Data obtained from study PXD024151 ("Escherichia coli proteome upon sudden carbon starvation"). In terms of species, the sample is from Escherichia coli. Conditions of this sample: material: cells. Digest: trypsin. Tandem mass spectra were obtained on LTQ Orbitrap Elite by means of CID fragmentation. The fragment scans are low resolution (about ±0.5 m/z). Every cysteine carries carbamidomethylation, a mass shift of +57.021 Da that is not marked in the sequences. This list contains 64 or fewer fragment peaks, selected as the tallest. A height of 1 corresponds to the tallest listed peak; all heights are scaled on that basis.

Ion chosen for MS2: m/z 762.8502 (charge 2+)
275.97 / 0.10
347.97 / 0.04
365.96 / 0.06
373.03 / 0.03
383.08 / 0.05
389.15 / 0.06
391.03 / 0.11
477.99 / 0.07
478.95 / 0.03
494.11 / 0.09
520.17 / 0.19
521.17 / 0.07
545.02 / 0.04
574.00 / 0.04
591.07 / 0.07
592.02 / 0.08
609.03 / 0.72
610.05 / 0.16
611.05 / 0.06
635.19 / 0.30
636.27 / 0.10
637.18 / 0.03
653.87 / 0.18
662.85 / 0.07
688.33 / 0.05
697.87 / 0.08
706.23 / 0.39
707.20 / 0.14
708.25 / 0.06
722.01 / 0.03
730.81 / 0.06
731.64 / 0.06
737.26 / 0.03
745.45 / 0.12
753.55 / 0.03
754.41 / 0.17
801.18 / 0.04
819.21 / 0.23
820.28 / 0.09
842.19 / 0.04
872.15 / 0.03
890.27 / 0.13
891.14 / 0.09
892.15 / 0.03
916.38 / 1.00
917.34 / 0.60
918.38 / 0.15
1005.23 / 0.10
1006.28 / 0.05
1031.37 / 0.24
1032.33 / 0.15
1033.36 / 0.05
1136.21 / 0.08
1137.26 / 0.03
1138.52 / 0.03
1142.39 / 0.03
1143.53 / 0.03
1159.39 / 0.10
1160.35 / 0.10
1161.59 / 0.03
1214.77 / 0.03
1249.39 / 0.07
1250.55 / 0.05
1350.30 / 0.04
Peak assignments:
275.97 → y_2
347.97 → b_3-H2O
365.96 → b_3
389.15 → y_3
494.11 → b_4
520.17 → y_4
521.17 → y_4 M+1
591.07 → b_5-H2O
592.02 → b_5-NH3
609.03 → b_5
610.05 → b_5 M+1
635.19 → y_5
636.27 → y_5 M+1
653.87 → y_11²⁺
706.23 → y_6
707.20 → y_6 M+1
801.18 → b_7-H2O
819.21 → b_7
820.28 → b_7 M+1
872.15 → b_8-H2O
890.27 → b_8
891.14 → b_8 M+1
916.38 → y_8
917.34 → y_8 M+1
1005.23 → b_9
1006.28 → b_9 M+1
1031.37 → y_9
1032.33 → y_9 M+1
1136.21 → b_10
1137.26 → b_10 M+1
1142.39 → y_10-NH3
1159.39 → y_10
1249.39 → b_11
1250.55 → b_11 M+1
1350.30 → b_12
Peptide matches: {"MSM[Oxidation]QDPIADMLTR": 0.85, "M[Oxidation]SMQDPIADMLTR": 0.10}
Positional isomers that this scan does not fully resolve.
Modifications: oxidation on M3; Calculated mass: 1523.6782 Da; Precursor error: +5.0 ppm; Bonds covered: 10 of 12; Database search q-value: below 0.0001; Species: Escherichia coli; Precursor neutral mass: 1523.686 Da